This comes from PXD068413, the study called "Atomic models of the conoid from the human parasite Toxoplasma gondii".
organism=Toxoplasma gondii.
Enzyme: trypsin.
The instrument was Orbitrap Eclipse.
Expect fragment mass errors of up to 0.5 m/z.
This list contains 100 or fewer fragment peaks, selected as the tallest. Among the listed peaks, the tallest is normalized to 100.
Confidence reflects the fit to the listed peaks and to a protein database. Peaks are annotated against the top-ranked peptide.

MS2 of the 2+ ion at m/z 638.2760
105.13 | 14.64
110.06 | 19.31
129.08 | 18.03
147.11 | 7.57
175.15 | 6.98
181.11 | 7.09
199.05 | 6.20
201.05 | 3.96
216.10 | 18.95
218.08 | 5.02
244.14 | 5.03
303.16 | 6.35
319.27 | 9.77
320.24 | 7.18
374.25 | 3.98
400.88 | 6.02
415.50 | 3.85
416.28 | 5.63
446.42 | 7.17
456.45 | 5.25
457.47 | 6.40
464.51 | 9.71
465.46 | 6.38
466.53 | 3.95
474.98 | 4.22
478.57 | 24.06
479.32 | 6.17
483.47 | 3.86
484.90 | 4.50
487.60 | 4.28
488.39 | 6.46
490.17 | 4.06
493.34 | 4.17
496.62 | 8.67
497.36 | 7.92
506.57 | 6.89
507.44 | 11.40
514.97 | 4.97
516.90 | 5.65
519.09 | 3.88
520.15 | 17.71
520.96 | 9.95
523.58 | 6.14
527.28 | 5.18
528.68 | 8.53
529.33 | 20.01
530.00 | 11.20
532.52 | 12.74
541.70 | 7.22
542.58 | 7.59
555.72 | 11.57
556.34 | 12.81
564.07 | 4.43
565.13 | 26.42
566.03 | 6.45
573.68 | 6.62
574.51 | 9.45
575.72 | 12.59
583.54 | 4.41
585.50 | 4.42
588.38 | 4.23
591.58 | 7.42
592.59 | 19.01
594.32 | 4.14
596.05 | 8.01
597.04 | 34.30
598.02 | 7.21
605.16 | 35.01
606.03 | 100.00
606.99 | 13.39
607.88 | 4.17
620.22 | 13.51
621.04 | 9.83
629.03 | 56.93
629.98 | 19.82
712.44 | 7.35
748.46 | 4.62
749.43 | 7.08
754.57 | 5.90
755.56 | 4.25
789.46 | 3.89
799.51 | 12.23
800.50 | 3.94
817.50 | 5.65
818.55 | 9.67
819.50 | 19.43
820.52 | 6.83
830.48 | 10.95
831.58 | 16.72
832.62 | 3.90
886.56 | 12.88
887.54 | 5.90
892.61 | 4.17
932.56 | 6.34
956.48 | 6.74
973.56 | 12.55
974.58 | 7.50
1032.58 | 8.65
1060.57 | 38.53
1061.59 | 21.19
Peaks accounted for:
ion	m/z
y1 +R	175.15
y5	565.13
y6 +F	712.44
y7 +S	799.51
y8 +S	886.56
y9 +S	973.56
y10 +S	1060.57
b2 +SQ	216.10
b3 +S	303.16
y3-NH3	374.25
y9-NH3	956.48
b2-NH3	199.05
y4 or y9-H2O^2	478.57
precursor-H2O^2	629.03
y5+i	566.03
y7+i	800.50
y8+i	887.54
y9+i	974.58
y10+i	1061.59
Candidate: SQSSSSFSSSER
Estimated confidence: 99%
Not ruled out: -
PTMs: none
Calculated monoisotopic mass: 1274.5375 Da
Intensity explained: 26%
Cleavages seen: 7 of 11
Measured neutral mass: 1274.537 Da